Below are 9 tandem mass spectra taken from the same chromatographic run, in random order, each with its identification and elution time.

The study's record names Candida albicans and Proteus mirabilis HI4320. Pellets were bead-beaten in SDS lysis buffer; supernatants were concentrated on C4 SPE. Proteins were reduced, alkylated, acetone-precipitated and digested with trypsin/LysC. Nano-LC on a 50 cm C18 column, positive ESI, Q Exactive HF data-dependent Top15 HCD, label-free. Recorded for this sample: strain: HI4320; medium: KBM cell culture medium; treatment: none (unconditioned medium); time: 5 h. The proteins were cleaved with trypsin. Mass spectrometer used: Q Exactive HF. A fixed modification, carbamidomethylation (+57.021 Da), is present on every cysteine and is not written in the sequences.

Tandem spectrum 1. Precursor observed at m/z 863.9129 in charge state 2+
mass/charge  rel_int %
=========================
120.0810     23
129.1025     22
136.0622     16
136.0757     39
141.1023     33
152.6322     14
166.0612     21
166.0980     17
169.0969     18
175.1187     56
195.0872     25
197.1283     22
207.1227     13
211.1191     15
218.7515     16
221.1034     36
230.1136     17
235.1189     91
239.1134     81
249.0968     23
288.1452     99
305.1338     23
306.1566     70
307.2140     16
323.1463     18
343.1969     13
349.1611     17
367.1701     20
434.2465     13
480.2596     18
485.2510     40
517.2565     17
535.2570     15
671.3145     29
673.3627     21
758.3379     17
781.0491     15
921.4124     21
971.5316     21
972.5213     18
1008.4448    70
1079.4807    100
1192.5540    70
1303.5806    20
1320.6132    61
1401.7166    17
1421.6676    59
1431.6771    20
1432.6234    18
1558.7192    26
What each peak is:
175.1187 y1
485.2510 y3
671.3145 y5
758.3379 y6
921.4124 y7
1008.4448 y8
1079.4807 y9
1192.5540 y10
1320.6132 y11
1421.6676 y12
1558.7192 y13
169.0969 b2
306.1566 b3
535.2570 b5
1303.5806 y11-NH3
288.1452 b3-H2O
517.2565 b5-H2O
141.1023 a2
207.1227 PH-CO internal
211.1191 HT-CO internal
221.1034 HT-H2O internal
230.1136 TQ internal
235.1189 PH internal
239.1134 HT internal
343.1969 TQL internal
349.1611 HTQ-H2O internal
367.1701 HTQ internal
480.2596 HTQL internal
120.0810 F immonium
136.0757 Y immonium
Top candidate: APHTQLASYSGEYFR [confident, 99%]
Eluted at 58.4 min

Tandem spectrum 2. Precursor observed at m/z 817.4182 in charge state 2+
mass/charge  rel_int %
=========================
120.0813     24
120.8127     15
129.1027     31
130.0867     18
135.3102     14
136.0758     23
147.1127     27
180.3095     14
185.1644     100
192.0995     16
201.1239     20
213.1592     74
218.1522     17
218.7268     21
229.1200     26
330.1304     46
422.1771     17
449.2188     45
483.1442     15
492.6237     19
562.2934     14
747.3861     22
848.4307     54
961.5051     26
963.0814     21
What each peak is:
147.1127 y1
218.1522 y2
449.2188 y4
562.2934 y5
747.3861 y7
848.4307 y8
961.5051 y9
213.1592 b2
129.1027 y1-H2O
130.0867 y1-NH3
201.1239 y2-NH3
185.1644 a2
229.1200 VE internal
330.1304 EEA internal
Top candidate: IVEEAMITANICAAK [confident, 99%]
Eluted at 86.8 min

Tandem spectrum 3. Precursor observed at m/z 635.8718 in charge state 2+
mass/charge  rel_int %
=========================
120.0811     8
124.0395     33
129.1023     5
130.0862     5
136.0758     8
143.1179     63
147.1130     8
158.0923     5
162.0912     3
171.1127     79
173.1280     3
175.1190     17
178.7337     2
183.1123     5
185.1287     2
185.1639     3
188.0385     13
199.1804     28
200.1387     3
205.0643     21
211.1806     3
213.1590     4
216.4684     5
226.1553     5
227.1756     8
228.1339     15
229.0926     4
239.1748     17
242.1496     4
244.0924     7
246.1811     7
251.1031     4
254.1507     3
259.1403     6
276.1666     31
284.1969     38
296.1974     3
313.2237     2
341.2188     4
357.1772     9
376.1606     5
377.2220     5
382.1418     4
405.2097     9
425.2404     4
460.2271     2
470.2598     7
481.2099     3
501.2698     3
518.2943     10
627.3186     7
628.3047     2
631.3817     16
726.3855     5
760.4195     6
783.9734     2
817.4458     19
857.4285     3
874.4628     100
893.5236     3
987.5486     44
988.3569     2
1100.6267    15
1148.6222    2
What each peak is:
175.1190 y1
276.1666 y2
405.2097 y3
518.2943 y4
631.3817 y5
760.4195 y6
817.4458 y7
874.4628 y8
987.5486 y9
1100.6267 y10
171.1127 b2
284.1969 b3
158.0923 y1-NH3
259.1403 y2-NH3
501.2698 y4-NH3
857.4285 y8-NH3
143.1179 a2
185.1639 VL-CO internal
199.1804 LL-CO internal
213.1590 VL internal
227.1756 LL internal
228.1339 LGG internal
244.0924 GGE internal
341.2188 LLGG internal
357.1772 LGGE internal
Top candidate: AVLLGGELLETR [confident, 99%]
Eluted at 105.0 min

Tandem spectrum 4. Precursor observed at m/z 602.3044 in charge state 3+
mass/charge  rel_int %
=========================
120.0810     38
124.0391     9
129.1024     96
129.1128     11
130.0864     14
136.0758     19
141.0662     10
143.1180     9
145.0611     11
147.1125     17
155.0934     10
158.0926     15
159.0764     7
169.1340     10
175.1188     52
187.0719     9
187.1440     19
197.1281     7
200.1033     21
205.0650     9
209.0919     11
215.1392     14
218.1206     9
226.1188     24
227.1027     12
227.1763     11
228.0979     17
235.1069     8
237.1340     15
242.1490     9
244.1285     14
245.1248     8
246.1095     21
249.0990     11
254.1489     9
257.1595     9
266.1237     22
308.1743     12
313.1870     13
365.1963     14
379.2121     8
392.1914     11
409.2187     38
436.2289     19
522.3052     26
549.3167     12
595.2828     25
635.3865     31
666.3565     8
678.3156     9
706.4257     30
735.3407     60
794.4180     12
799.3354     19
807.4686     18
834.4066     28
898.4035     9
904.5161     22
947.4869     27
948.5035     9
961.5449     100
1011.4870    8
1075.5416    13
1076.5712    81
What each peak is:
175.1188 y1
409.2187 y3
595.2828 y5
799.3354 y7
898.4035 y8
1011.4870 y9
145.0611 b2
246.1095 b3
666.3565 b7
794.4180 b8
158.0926 y1-NH3
392.1914 y3-NH3
678.3156 y6-CH4SO
735.3407 y7-CH4SO
834.4066 y8-CH4SO
947.4869 y9-CH4SO
228.0979 b3-H2O
308.1743 AVH internal
436.2289 AVHQ internal
129.1128 R immonium
136.0758 Y immonium
Top candidate: SGTLAVHQIVGM[+15.9949]GEAYR [confident, 99%]
Probably co-isolated: KDGPTALIFSR, charge 2, m/z 602.84; its peaks: b2 244.1285, y4 522.3052, y5 635.3865, y6 706.4257, y7 807.4686, y9 961.5449, y10 1076.5712
Eluted at 56.0 min

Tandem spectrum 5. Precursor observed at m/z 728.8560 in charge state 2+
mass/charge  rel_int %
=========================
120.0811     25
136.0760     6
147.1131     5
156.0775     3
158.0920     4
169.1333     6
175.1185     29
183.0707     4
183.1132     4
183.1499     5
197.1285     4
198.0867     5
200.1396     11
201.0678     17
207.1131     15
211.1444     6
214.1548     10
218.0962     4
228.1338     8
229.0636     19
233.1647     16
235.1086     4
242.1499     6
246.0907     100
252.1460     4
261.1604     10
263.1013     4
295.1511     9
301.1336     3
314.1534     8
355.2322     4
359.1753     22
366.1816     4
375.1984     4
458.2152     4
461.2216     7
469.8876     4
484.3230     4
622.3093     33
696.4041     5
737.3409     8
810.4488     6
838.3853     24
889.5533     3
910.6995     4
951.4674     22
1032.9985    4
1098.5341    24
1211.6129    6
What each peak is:
175.1185 y1
622.3093 y4
737.3409 y5
838.3853 y6
951.4674 y7
1098.5341 y8
1211.6129 y9
246.0907 b2
359.1753 b3
158.0920 y1-NH3
295.1511 y2-NH3
458.2152 y3-NH3
229.0636 b2-NH3
218.0962 a2
200.1396 NI-CO internal
228.1338 NI internal
233.1647 IF-CO internal
235.1086 DF-CO internal
261.1604 IF internal
263.1013 DF internal
120.0811 F immonium
136.0760 Y immonium
Top candidate: MNIFITDFYHR [confident, 99%]
Eluted at 126.2 min

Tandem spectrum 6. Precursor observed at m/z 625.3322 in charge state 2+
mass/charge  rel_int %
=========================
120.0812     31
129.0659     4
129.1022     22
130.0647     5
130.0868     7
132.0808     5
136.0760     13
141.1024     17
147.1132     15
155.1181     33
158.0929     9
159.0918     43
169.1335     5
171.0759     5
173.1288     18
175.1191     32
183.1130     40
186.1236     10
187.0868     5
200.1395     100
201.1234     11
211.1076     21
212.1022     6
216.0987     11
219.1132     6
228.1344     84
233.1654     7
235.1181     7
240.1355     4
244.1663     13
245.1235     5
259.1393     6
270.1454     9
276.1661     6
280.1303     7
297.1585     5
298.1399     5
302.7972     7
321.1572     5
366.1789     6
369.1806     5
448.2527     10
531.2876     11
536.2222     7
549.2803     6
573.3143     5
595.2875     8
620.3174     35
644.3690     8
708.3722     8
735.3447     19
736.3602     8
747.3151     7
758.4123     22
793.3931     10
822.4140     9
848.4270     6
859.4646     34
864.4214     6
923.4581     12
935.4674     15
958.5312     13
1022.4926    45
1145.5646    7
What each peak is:
175.1191 y1
448.2527 y4
595.2875 y5
708.3722 y6
822.4140 y7
923.4581 y8
228.1344 b2
158.0929 y1-NH3
245.1235 y2-NH3
531.2876 y5-CH4SO
644.3690 y6-CH4SO
758.4123 y7-CH4SO
859.4646 y8-CH4SO
958.5312 y9-CH4SO
211.1076 b2-NH3
200.1395 a2
Top candidate: LNVTNLM[+15.9949]SVSR [confident, 99%]
Eluted at 54.0 min

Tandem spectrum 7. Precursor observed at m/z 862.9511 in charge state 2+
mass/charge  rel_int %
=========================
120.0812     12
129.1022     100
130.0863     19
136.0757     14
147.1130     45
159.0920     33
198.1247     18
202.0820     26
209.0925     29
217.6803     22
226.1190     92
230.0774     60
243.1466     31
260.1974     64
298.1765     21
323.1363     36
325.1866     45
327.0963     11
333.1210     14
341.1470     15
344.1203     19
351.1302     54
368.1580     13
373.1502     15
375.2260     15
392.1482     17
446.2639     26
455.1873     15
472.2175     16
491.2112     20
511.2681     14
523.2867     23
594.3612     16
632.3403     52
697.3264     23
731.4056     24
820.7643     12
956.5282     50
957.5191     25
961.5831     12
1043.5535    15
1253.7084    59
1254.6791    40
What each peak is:
147.1130 y1
260.1974 y2
375.2260 y3
446.2639 y4
632.3403 y5
731.4056 y6
956.5282 y8
1043.5535 y9
1253.7084 y11
230.0774 b2
344.1203 b3
472.2175 b4
129.1022 y1-H2O
130.0863 y1-NH3
327.0963 b3-NH3
455.1873 b4-NH3
202.0820 a2
198.1247 PQ-CO internal
226.1190 PQ internal
243.1466 NK internal
298.1765 PLS internal
325.1866 PQV internal
373.1502 WAD internal
511.2681 PQVW internal
523.2867 PLSPQ internal
159.0920 W immonium
Top candidate: NDNKPLSPQVWADLK [confident, 99%]
Eluted at 78.7 min

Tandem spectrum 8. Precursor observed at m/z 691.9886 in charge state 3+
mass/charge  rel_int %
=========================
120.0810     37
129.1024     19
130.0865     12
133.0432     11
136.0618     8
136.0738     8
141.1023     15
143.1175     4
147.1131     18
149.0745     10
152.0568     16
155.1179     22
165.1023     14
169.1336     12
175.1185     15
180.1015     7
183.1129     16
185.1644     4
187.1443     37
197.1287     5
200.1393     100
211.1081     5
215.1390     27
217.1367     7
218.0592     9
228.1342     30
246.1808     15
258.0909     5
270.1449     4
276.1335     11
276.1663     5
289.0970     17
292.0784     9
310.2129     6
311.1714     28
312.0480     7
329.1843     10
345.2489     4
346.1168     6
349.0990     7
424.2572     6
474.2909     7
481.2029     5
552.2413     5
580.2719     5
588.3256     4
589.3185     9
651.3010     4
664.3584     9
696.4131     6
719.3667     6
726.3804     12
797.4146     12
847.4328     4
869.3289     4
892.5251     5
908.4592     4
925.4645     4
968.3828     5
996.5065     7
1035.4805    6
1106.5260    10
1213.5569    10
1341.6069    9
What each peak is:
147.1131 y1
246.1808 y2
345.2489 y3
474.2909 y4
589.3185 y5
726.3804 y6
797.4146 y7
925.4645 y8
996.5065 y9
1213.5569 y11
1341.6069 y13
228.1342 b2
329.1843 b3
129.1024 y1-H2O
130.0865 y1-NH3
908.4592 y8-NH3
211.1081 b2-NH3
311.1714 b3-H2O
424.2572 b4-H2O
200.1393 a2
289.0970 CGA internal
346.1168 CGAG internal
349.0990 MCG internal
481.2029 HDEV internal
133.0432 C(cam) immonium
Top candidate: NITLMCGAGCAQAHDEVVK [confident, 99%]
Eluted at 57.1 min

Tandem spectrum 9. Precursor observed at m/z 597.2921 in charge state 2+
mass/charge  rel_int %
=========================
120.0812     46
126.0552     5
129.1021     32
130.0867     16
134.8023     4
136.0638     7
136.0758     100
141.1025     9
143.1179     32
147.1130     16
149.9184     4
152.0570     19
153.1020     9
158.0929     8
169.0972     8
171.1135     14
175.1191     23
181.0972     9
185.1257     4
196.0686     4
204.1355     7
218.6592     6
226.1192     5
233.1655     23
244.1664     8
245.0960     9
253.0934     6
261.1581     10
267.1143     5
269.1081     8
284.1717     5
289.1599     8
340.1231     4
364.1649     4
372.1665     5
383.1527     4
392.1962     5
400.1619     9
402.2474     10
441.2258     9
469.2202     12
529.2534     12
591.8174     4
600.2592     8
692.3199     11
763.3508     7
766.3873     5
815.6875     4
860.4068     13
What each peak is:
147.1130 y1
261.1581 y2
392.1962 y3
529.2534 y4
692.3199 y5
763.3508 y6
860.4068 y7
171.1135 b2
129.1021 y1-H2O
130.0867 y1-NH3
153.1020 b2-H2O
143.1179 a2
141.1025 PA-CO internal
169.0972 PA internal
269.1081 HM internal
372.1665 AYH internal
383.1527 HMN internal
469.2202 PAYH internal
600.2592 PAYHM internal
136.0758 Y immonium
Top candidate: AVYPAYHMNK [confident, 99%]
Eluted at 27.8 min